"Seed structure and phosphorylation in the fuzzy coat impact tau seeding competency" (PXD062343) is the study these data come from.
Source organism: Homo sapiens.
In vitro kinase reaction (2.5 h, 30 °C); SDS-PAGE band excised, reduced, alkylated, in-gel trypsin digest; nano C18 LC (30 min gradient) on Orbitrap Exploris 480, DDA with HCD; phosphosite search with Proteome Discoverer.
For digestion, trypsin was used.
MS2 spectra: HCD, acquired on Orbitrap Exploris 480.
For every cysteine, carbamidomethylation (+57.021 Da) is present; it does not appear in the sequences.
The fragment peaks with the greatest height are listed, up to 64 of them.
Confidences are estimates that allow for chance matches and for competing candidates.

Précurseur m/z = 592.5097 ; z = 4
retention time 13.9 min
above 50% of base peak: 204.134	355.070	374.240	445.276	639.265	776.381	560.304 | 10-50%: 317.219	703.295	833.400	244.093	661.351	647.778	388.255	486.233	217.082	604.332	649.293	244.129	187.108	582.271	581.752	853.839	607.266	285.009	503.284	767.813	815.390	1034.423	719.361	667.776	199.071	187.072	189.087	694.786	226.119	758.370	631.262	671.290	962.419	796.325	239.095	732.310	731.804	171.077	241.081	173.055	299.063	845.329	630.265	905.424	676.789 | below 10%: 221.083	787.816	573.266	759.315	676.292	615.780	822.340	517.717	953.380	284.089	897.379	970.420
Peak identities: -
Candidate peptides: unassigned
Measured neutral mass: 2366.010 Da